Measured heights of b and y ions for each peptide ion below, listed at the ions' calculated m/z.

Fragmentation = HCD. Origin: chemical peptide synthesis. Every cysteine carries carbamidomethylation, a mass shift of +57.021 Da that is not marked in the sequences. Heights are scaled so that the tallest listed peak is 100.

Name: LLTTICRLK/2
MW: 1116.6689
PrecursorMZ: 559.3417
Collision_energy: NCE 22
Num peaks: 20
147.113 10 y1
227.175 43 b2
260.197 3 y2
328.223 14 b3
345.210 1 y5^2
395.734 7 y6^2
416.298 4 y3
429.271 4 b4
429.747 1 b7^2
446.258 100 y7^2
486.289 4 b8^2
502.800 29 y8^2
542.355 4 b5
576.329 29 y4
689.413 15 y5
790.460 21 y6
858.487 3 b7
891.508 55 y7
971.571 9 b8
1004.592 2 y8

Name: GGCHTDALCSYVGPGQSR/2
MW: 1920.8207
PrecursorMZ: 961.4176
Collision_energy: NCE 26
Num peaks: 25
175.119 6 y1
262.151 11 y2
412.140 21 b4
513.187 28 b5
544.284 28 y5
601.305 100 y6
628.214 24 b6
699.252 25 b7
700.374 23 y7
812.336 44 b8
824.381 42 y15^2
863.437 13 y8
904.396 6 y16^2
950.469 27 y9
972.366 19 b9
1059.398 12 b10
1110.500 49 y10
1222.462 15 b11
1223.584 26 y11
1294.621 20 y12
1321.530 59 b12
1378.551 12 b13
1409.648 20 y13
1510.695 15 y14
1747.716 3 b17

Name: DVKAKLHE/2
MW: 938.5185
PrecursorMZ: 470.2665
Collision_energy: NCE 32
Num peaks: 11
148.060 17 y1
215.103 13 b2
285.119 88 y2
363.219 81 y6^2
396.740 31 b7^2
398.203 33 y3
412.753 44 y7^2
414.235 10 b4
526.298 22 y4
597.336 100 y5
725.430 75 y6

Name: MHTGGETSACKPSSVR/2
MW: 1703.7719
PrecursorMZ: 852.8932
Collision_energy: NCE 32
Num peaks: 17
175.119 7 y1
269.107 100 b2
370.154 22 b3
545.304 31 y5
613.240 5 b6
668.320 5 y13^2
673.399 5 y6
718.844 24 y14^2
787.373 24 y15^2
833.430 9 y7
904.467 7 y8
991.499 10 y9
1092.547 16 y10
1221.589 5 y11
1278.611 14 y12
1335.632 46 y13
1436.680 61 y14

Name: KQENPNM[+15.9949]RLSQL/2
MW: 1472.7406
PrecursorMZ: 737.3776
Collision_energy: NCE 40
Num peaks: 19
132.102 13 y1
257.161 91 b2
260.160 17 y2
347.193 9 y3
386.203 100 b3
439.232 4 y7^2
487.758 9 y8^2
500.246 30 b4
507.743 9 b8^2
597.299 9 b5
607.801 4 b10^2
616.378 48 y5
711.342 9 b6
763.413 13 y6
877.456 17 y7
974.509 61 y8
1088.552 22 y9
1217.594 17 y10
1345.653 9 y11

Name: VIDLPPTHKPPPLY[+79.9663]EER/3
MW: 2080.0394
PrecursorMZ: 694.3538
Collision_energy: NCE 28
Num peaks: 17
175.119 3 y1
213.160 16 b2
304.162 3 y2
328.187 51 b3
441.271 4 b4
540.742 10 y8^2
673.319 2 y10^2
723.842 2 y11^2
820.895 100 y13^2
877.437 15 y14^2
886.371 3 y6
934.951 41 y15^2
983.423 4 y7
991.493 6 y16^2
1001.578 2 b9
1080.476 33 y8
1208.571 2 y9